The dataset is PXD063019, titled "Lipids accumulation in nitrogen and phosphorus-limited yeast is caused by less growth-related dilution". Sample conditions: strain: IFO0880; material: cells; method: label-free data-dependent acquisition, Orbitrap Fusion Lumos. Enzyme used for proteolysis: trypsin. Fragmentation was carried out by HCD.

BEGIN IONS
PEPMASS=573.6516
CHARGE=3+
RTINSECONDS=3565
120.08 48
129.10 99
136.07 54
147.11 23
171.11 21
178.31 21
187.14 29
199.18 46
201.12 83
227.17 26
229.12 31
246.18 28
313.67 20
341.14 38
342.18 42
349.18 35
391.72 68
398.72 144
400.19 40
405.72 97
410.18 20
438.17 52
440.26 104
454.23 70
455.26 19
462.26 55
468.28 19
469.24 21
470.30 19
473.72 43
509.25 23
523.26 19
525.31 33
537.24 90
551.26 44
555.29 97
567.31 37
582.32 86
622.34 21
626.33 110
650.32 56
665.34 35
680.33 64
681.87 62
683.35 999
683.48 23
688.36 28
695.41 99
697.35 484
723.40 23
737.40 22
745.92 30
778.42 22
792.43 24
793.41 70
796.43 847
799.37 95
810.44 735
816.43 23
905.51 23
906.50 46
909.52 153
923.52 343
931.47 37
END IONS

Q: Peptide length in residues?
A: A total of 16 residues.

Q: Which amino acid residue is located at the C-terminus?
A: Lysine, symbol K.

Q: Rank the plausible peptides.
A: DLKPENILLGADGHVK
ID confidence: high, 99%

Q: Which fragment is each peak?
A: y7 683.35, y8 796.43, b7 810.44, b6 697.35, b8 923.52, y9 909.52, y8²⁺ 398.72, y6 626.33, y4 440.26, y1-H2O 129.10, b7²⁺ 405.72, y5 555.29, a2 201.12, internal PENI 454.23, b7-NH3 793.41, b6-NH3 680.33, y13²⁺ 681.87, b8²⁺ 462.26, internal IL-CO 199.18, b8-NH3 906.50, y7²⁺ 342.18, internal PEN 341.14, internal PENIL 567.31, b6²⁺ 349.18, y7-H2O 665.34, b2 229.12, y14²⁺ 745.92, y2 246.18, internal IL 227.17, b7-H2O 792.43, y1 147.11, b8-H2O 905.51, b14²⁺ 737.40, y8-H2O 778.42, internal KPEN 469.24, internal LG 171.11, y6²⁺ 313.67, internal LKPE 468.28, y9²⁺ 455.26